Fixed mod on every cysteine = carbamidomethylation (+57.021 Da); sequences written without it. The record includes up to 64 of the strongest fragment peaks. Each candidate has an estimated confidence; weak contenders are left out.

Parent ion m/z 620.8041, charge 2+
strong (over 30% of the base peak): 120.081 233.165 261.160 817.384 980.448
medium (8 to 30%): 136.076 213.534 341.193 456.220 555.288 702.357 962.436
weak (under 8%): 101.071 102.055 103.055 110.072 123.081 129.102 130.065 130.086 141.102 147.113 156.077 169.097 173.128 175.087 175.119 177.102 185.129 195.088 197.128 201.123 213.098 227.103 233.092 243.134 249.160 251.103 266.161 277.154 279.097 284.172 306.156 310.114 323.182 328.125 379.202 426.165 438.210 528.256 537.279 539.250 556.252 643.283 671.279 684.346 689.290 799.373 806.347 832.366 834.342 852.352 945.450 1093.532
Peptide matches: {"FLYDFVDGHK": "confident, 99%"}
Chemical formula: C60H81N13O16
Precursor error: +1.0 ppm
Matched intensity: 87%
Cleavages seen: 9 of 9
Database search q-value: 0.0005
Observed mass: 1239.594 Da
Ion assignments: 233.17 is a2, 120.08 is F immonium, 980.45 is y8, 261.16 is b2, 817.38 is y7, 136.08 is Y immonium, 702.36 is y6, 341.19 is y3, 456.22 is y4, 555.29 is y5, 962.44 is y8-H2O, 1093.53 is y9, 110.07 is H immonium, 147.11 is y1, 129.10 is y1-H2O, 279.10 is int YD, 284.17 is y2, 195.09 is int GH, 249.16 is int LY-CO, 799.37 is y7-H2O, 684.35 is y6-H2O, 130.09 is y1-NH3, 251.10 is int YD-CO, 266.16 is y2-H2O, 438.21 is y4-H2O, 426.17 is int YDF, 310.11 is int DGH, 539.25 is b4, 277.15 is int LY, 323.18 is y3-H2O, 537.28 is y5-H2O

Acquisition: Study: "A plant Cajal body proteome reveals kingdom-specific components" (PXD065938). Sample source (organism): Nicotiana benthamiana. The sample: material: leaf; extract: streptavidin-enriched biotinylated proteins; treatment: biotin labelling; method: Q Exactive HF, top7; pooled peak list. Digested with trypsin. Multiply charged fragments may be listed at their singly charged m/z, since the data were charge-deconvoluted.